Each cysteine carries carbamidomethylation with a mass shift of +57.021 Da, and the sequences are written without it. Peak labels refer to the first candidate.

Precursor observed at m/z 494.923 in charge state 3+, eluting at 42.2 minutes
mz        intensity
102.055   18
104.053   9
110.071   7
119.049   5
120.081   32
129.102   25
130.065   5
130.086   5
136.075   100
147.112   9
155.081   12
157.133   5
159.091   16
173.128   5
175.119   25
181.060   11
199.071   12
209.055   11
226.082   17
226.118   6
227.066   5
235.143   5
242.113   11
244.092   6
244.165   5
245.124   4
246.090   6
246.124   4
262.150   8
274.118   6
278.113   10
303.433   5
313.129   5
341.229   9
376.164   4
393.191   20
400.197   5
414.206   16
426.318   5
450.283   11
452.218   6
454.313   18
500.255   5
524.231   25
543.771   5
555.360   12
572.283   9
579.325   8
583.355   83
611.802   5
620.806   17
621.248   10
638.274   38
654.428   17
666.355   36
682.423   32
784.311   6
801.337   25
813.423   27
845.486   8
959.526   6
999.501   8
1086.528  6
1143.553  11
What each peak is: 175.119 -> y1; 262.150 -> y2; 393.191 -> y3; 524.231 -> y4; 638.274 -> y5; 801.337 -> y6; 341.229 -> b3; 454.313 -> b4; 583.355 -> b5; 682.423 -> b6; 845.486 -> b7; 959.526 -> b8; 245.124 -> y2-NH3; 376.164 -> y3-NH3; 621.248 -> y5-NH3; 784.311 -> y6-NH3; 426.318 -> a4; 555.360 -> a5; 654.428 -> a6; 246.090 -> internal-NM; 278.113 -> internal-YN; 102.055 -> imm. E; 104.053 -> imm. M; 136.075 -> imm. Y
Best hit: RALLEVYNMMSR
Est. probability: 0.99
Lower-ranked matches: none
Elemental formula: C63H107N19O18S2
Cleavages seen: 9 of 11
Measured neutral mass: 1481.747 Da
Likely also present: ENPGSWFSEFKR, 3+, precursor 495.24. Ions: 244.092 -> b2; 450.283 -> y3; 579.325 -> y4; 666.355 -> y5; 813.423 -> y6; 999.501 -> y7; 1086.528 -> y8; 1143.553 -> y9

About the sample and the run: Peptides were produced with trypsin as the protease. The instrument used was Q Exactive HF-X.